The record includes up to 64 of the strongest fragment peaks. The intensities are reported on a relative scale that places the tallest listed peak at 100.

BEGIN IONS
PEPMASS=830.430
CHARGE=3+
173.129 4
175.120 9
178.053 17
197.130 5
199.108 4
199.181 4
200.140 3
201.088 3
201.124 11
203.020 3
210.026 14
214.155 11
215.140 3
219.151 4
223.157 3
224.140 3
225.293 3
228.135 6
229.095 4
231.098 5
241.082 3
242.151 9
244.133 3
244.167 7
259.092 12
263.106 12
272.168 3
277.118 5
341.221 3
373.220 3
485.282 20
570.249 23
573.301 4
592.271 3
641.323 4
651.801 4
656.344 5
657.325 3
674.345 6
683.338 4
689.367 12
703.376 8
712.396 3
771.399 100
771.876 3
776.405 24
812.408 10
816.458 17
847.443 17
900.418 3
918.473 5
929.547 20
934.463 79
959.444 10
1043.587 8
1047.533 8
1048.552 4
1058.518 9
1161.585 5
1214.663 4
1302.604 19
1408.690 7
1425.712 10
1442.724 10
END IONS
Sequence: KGPSGLYLLNGNNNIYPTAETPR
How sure: near certain, 99%
Alternatives: none
Modified residues: none
Molecular formula: C110H173N31O35
Theoretical neutral mass: 2488.2710 Da
Cleavages seen: 14 of 22
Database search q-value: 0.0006
From protein: Target of rapamycin complex 1 subunit KOG1 (KOG1, P38873)
Protein positions: 1106-1128
Labelled peaks:
- y1, 175.120
- y2, 272.168
- y3, 373.220
- y5, 573.301
- y6, 674.345
- y7, 771.399
- y8, 934.463
- y9, 1047.533
- y10, 1161.585
- b7, 703.376
- b8, 816.458
- b9, 929.547
- b10, 1043.587
- b12, 1214.663
- b14, 1442.724
- y6-H2O, 656.344
- y6-NH3, 657.325
- y14-H2O^2+, 771.876
- b14-NH3, 1425.712
- int PT, 199.108
- int LN-CO, 200.140
- int AE, 201.088
- int LN, 228.135
- int NN, 229.095
- int ET, 231.098
- int LLN, 341.221

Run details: The study covers Chlamydomonas reinhardtii and Saccharomyces cerevisiae. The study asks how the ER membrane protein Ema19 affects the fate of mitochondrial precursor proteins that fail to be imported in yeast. Experimental condition: material: cell lysate; medium: full medium with 2% glucose; extract: GFP-Trap co-immunoprecipitation, on-bead tryptic digest. Proteins were subjected to digestion with trypsin. Recorded on Q Exactive HF. Fragment m/z values are singly charged equivalents where a charge could be assigned, and as recorded otherwise.